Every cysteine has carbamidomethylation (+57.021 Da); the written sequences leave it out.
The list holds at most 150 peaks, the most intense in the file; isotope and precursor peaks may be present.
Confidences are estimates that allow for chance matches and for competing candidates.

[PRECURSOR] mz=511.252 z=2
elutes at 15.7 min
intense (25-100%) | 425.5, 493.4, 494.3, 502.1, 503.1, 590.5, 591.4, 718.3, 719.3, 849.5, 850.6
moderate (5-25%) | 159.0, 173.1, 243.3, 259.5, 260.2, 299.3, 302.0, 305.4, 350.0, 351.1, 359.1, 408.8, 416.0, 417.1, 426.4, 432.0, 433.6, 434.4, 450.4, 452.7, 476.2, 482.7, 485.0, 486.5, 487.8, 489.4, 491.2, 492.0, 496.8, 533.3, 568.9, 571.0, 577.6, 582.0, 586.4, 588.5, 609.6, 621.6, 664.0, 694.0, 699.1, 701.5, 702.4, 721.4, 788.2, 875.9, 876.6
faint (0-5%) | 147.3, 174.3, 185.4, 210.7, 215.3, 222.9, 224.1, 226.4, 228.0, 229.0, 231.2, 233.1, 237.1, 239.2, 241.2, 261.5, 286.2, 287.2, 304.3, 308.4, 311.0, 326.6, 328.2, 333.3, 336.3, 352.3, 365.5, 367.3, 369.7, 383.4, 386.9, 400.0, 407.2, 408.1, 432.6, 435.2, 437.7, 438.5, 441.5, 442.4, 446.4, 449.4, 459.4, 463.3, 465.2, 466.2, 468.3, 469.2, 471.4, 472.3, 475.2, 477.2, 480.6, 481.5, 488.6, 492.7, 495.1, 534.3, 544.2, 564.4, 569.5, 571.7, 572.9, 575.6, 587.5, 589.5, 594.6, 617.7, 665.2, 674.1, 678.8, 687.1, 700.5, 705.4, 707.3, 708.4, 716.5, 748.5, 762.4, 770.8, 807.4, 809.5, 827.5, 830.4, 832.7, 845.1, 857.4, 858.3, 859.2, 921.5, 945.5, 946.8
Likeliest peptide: TAMQGVEASK - firm, 99%
PTMs: none | Elemental formula: C41H72N12O16S | Monoisotopic mass: 1020.4910 Da | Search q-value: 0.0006 | Neutral mass: 1020.489 Da
Assignments: y1 = 147.3, b2 = 173.1, y3 = 305.4, y8(2+) = 425.5, y4 = 434.4, y4 isotope = 435.2, b5-NH3 = 472.3, b5 = 489.4, prec-H2O(2+) = 502.1, y5 = 533.3, y5 isotope = 534.3, b6 = 588.5, y6 = 590.5, y7-NH3 = 701.5, y7 = 718.3, y8 = 849.5

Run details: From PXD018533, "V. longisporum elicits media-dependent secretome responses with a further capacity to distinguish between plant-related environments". organism=Verticillium longisporum. Sample conditions: strain: Vl43; material: culture supernatant (exoproteome); medium: simulated xylem medium; time: 4 days in test medium after 4 days pre-culture. Proteins were proteolysed with trypsin. The peptide ions were fragmented by CID; the mass spectrometer was LTQ Orbitrap Velos. Expect fragment mass errors of up to 0.5 m/z.